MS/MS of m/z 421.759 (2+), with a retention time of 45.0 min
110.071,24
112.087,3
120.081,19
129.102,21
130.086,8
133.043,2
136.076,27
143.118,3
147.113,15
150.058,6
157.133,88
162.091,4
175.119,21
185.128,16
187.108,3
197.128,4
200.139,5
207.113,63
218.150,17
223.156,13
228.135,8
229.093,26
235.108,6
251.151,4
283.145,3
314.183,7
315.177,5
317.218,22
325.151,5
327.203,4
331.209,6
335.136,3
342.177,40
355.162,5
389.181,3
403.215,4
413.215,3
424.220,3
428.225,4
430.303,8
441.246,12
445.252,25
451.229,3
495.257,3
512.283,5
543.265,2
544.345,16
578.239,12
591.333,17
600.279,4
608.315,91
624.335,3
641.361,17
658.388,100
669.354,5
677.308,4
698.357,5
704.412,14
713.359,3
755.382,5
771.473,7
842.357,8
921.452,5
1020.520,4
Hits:
* ALNNIVAK (0.99)
Mods: none
Calculated mass: 841.5022 Da
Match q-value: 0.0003
Neutral mass: 841.503 Da
Assignments:
110.071,24 <unassigned>
112.087,3 <unassigned>
120.081,19 <unassigned>
129.102,21 <y1-H2O>
130.086,8 <y1-NH3>
133.043,2 <unassigned>
136.076,27 <unassigned>
143.118,3 <unassigned>
147.113,15 <y1>
150.058,6 <unassigned>
157.133,88 <a2>
162.091,4 <unassigned>
175.119,21 <unassigned>
185.128,16 <b2>
187.108,3 <unassigned>
197.128,4 <unassigned>
200.139,5 <y2-H2O>
207.113,63 <unassigned>
218.150,17 <y2>
223.156,13 <unassigned>
228.135,8 <unassigned>
229.093,26 <unassigned>
235.108,6 <unassigned>
251.151,4 <unassigned>
283.145,3 <unassigned>
314.183,7 <unassigned>
315.177,5 <unassigned>
317.218,22 <y3>
325.151,5 <unassigned>
327.203,4 <internal NIV>
331.209,6 <unassigned>
335.136,3 <unassigned>
342.177,40 <internal LNN>
355.162,5 <unassigned>
389.181,3 <unassigned>
403.215,4 <unassigned>
413.215,3 <b4>
424.220,3 <unassigned>
428.225,4 <unassigned>
430.303,8 <y4>
441.246,12 <internal NNIV>
445.252,25 <unassigned>
451.229,3 <unassigned>
495.257,3 <unassigned>
512.283,5 <unassigned>
543.265,2 <unassigned>
544.345,16 <y5>
578.239,12 <unassigned>
591.333,17 <unassigned>
600.279,4 <unassigned>
608.315,91 <unassigned>
624.335,3 <unassigned>
641.361,17 <y6-NH3>
658.388,100 <y6>
669.354,5 <unassigned>
677.308,4 <unassigned>
698.357,5 <unassigned>
704.412,14 <unassigned>
713.359,3 <unassigned>
755.382,5 <unassigned>
771.473,7 <y7>
842.357,8 <unassigned>
921.452,5 <unassigned>
1020.520,4 <unassigned>

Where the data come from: Proteins were proteolysed with trypsin. Data were collected on Orbitrap Exploris 480.